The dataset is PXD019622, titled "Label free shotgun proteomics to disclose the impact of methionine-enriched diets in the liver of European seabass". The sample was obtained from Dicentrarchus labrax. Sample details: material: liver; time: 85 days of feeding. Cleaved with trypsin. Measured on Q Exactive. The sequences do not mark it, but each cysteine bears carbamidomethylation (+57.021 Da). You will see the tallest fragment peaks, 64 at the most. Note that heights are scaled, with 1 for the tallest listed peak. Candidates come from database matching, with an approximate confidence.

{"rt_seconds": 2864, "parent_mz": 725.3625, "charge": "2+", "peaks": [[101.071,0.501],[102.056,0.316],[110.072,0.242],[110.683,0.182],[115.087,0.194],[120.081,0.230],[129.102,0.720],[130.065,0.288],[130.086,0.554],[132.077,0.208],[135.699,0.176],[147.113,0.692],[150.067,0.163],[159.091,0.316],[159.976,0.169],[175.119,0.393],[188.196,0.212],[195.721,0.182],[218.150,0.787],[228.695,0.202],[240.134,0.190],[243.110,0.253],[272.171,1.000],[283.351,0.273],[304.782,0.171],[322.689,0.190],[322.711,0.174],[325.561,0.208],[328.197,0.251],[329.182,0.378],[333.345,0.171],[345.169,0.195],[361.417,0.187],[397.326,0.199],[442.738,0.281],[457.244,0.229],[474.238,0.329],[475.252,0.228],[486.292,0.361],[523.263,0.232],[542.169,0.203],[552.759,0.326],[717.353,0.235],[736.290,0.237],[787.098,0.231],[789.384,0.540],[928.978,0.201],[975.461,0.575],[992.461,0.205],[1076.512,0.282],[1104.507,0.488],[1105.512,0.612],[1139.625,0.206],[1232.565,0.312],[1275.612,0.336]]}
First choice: INREEFWEQAK (98%)
Formula: C65H96N18O20 | Intensity explained: 48% | Bond coverage: 5 of 10 | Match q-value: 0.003 | Taxon: Dicentrarchus labrax | Measured neutral mass: 1448.710 Da | Order not shown by the fragments: I1-F6
Explained peaks: 147.113 y1, 218.150 y2, 475.252 y4, 789.384 b6, 975.461 b7, 1104.507 b8, 552.759 b8++, 1232.565 b9, 129.102 y1-H2O, 130.086 y1-NH3, 328.197 y3-H2O, 329.182 y3-NH3, 457.244 y4-H2O, 1076.512 a8, 101.071 immonium Q, 102.056 immonium E, 120.081 immonium F, 159.091 immonium W, 1105.512 b8 isotope